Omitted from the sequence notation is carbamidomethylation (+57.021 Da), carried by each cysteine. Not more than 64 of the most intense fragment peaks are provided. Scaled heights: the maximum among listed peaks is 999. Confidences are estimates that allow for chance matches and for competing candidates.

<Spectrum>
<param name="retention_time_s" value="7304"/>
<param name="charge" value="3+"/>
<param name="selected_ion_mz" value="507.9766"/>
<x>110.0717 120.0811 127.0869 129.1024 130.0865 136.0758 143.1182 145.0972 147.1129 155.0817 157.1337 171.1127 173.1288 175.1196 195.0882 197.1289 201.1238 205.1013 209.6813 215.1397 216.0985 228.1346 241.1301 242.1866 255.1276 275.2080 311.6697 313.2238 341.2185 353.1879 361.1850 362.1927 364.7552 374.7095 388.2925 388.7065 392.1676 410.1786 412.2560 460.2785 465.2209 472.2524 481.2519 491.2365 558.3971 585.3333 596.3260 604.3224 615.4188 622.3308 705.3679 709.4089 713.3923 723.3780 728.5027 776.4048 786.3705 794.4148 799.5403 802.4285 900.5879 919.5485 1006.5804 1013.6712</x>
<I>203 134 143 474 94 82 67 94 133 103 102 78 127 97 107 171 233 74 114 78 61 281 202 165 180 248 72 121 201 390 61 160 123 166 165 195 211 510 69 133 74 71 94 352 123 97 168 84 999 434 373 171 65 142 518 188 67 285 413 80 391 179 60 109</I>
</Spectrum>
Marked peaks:
147.1129: y1 +K
275.2080: y2 +K
388.2925: y3 +L
558.3971: y5 +GI
615.4188: y6 +G
728.5027: y7 +L
364.7552: y7++
799.5403: y8 +A
900.5879: y9 +T
1013.6712: y10 +L
410.1786: b4
255.1276: b5++ +V
622.3308: b6 +L
311.6697: b6++
723.3780: b7 +T
362.1927: b7++
794.4148: b8 +A
129.1024: y1-H2O
130.0865: y1-NH3
392.1676: b4-H2O
491.2365: b5-H2O
604.3224: b6-H2O
705.3679: b7-H2O
353.1879: b7-H2O++
776.4048: b8-H2O
388.7065: b8-H2O++
143.1182: int. LG-CO
171.1127: int. LG
173.1288: int. TV-CO
197.1289: int. LT-H2O
201.1238: int. TV
215.1397: int. LT
228.1346: int. LGG
242.1866: int. LK
341.2185: int. LGGI
110.0717: Imm-H
Proposed peptides: {"[+43.0058]-HGATVLTALGGILKK": "firm, 99%"}
Elemental formula: C68H120N20O19 | Calculated mass: 1520.9039 Da | Precursor mass error: +2.7 ppm | Bonds covered: 10 of 14 | Source protein: Myoglobin (MB, P02144) | Measured neutral mass: 1520.908 Da | Stretches of unproven order: H1-T4, G11-I12

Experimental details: The specimen is from Homo sapiens. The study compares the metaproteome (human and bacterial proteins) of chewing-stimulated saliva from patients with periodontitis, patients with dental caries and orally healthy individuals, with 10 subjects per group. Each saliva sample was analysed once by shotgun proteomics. The sample: material: stimulated saliva; extract: LysC and trypsin digest; method: nano-LC C18 reversed phase, Q Exactive HF, top12 DDA HCD. The sample was digested using trypsin. Peptides were fragmented with HCD.